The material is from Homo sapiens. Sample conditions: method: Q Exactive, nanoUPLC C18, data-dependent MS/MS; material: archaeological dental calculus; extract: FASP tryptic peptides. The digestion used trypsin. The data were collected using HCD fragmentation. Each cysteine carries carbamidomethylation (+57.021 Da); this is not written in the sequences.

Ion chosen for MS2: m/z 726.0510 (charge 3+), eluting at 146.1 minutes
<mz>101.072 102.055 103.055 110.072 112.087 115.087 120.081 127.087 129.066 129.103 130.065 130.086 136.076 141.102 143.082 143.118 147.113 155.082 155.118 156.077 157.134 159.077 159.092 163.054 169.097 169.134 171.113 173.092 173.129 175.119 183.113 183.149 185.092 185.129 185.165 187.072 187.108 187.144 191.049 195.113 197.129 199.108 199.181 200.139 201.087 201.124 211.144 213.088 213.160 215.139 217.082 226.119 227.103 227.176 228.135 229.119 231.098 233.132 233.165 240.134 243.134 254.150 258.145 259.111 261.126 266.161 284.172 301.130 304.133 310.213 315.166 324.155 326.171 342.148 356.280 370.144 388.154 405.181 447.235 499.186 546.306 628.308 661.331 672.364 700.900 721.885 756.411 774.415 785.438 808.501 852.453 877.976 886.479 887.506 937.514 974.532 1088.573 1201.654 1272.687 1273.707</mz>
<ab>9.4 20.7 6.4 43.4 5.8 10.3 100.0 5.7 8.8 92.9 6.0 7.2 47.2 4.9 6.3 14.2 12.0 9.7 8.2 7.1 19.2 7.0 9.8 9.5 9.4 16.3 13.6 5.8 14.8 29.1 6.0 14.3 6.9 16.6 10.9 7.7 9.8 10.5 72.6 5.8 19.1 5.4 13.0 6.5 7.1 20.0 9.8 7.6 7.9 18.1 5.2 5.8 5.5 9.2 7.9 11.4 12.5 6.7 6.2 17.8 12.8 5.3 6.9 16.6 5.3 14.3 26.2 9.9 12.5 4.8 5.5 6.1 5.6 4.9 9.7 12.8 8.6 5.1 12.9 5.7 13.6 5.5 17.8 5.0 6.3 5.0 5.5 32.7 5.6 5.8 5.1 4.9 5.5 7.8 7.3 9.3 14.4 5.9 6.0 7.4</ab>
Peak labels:
147.113,y1 +K
284.172,y2 +H
447.235,y3 +Y
546.306,y4 +V
661.331,y5 +D
774.415,y6 +I
887.506,y7 +I
974.532,y8 +S
1201.654,y10 +LN
1272.687,y11 +A
700.900,y12 2+ +K
886.479,y15 2+ +ELE
191.049,b1 +[Carbamyl]-M[Oxidation]
304.133,b2 +L
405.181,b3 +T
1088.573,b9
129.103,y1-H2O
130.086,y1-NH3
266.161,y2-H2O
756.411,y6-H2O
877.976,y15-NH3 2+
240.134,b2-CH4SO
163.054,a1
315.166,int(LNS)
102.055,imm(E)
110.072,imm(H)
136.076,imm(Y)
Sequence: [Carbamyl]-M[Oxidation]LTELEKALNSIIDVYHK 99%
Chemical formula: C96H158N24O31S
Precursor error: +3.0 ppm
Measured neutral mass: 2175.131 Da